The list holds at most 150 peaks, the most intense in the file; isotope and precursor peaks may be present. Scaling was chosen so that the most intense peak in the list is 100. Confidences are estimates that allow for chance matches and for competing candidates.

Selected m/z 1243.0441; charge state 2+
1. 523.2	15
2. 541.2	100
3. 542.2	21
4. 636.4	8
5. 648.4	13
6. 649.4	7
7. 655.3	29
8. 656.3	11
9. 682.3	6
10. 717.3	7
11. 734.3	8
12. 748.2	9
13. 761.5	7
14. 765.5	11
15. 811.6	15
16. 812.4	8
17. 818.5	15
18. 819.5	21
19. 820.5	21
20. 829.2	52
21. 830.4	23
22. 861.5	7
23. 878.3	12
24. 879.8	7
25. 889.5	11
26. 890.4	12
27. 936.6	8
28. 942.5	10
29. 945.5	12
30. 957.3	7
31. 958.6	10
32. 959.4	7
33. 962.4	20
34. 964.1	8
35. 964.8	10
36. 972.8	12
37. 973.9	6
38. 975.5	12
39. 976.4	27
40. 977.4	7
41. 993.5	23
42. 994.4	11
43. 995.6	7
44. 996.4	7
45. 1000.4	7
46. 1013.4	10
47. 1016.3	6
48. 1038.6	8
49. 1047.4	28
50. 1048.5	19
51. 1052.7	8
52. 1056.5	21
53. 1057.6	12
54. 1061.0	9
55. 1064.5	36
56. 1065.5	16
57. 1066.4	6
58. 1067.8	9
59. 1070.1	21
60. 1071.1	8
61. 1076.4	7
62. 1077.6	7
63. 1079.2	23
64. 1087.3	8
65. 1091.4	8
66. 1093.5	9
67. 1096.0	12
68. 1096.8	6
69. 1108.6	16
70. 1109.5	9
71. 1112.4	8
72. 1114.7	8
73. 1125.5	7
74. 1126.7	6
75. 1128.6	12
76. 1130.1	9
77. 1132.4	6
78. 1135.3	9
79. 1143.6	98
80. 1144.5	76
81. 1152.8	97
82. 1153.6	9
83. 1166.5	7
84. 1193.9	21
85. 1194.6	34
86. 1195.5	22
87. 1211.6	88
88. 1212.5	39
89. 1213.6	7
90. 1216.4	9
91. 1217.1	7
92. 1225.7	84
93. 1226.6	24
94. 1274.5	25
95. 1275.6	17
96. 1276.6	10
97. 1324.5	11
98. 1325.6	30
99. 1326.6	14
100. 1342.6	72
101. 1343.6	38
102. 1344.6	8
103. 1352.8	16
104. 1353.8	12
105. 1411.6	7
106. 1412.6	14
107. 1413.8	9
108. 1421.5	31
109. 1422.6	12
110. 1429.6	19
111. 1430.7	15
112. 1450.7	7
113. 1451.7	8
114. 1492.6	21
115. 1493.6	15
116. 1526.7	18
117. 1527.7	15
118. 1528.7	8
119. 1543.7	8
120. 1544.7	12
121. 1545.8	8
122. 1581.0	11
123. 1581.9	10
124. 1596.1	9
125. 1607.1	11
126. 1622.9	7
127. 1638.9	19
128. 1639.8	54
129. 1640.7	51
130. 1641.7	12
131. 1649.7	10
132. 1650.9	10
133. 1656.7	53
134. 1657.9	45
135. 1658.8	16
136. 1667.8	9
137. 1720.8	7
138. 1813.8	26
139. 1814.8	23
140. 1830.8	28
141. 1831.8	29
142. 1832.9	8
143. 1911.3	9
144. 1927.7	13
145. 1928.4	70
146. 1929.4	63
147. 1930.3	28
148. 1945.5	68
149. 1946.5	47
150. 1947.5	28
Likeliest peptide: QLHEQELDAFMSNIC[Propionamide]NPDFY
Chance of being right: 0.90
Formula: C109H157N27O36S2
Calculated monoisotopic mass: 2484.0726 Da
Precursor neutral mass: 2484.074 Da
Order not fixed by the main ion series: Q1-Q5, P17-F19
Annotation: 523.2 is y4-H2O | 541.2 is y4 | 542.2 is y4 isotope | 636.4 is b5 | 655.3 is y5 | 656.3 is y5 isotope | 748.2 is b6-NH3 | 829.2 is y6 | 830.4 is y6 isotope | 861.5 is b7-NH3 | 878.3 is b7 | 942.5 is y7 | 975.5 is b8-H2O | 976.4 is b8-NH3 | 977.4 is b8-NH3 isotope | 993.5 is b8 | 994.4 is b8 isotope | 1047.4 is b9-NH3 | 1048.5 is b9-NH3 isotope | 1056.5 is y8 | 1057.6 is y8 isotope | 1064.5 is b9 | 1065.5 is b9 isotope | 1125.5 is y9-H2O | 1143.6 is y9 | 1144.5 is y9 isotope | 1152.8 is b19²⁺ | 1211.6 is b10 | 1212.5 is b10 isotope | 1274.5 is y10 | 1275.6 is y10 isotope | 1324.5 is b11-H2O | 1342.6 is b11 | 1343.6 is b11 isotope | 1411.6 is b12-H2O | 1412.6 is b12-NH3 | 1413.8 is b12-NH3 isotope | 1421.5 is y11 | 1422.6 is y11 isotope | 1429.6 is b12 | 1430.7 is b12 isotope | 1492.6 is y12 | 1493.6 is y12 isotope | 1543.7 is b13 | 1639.8 is b14-NH3 | 1640.7 is b14-NH3 isotope | 1656.7 is b14 | 1657.9 is b14 isotope | 1720.8 is y14 | 1813.8 is b15-NH3 | 1814.8 is b15-NH3 isotope | 1830.8 is b15 | 1831.8 is b15 isotope

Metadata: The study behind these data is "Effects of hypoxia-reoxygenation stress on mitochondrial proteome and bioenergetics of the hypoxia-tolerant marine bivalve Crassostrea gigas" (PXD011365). organism=Magallana gigas. Experimental condition: material: gill mitochondria; extract: phosphoprotein-enriched mitochondrial proteins. Protease: trypsin. Expect fragment mass errors of up to 0.5 m/z.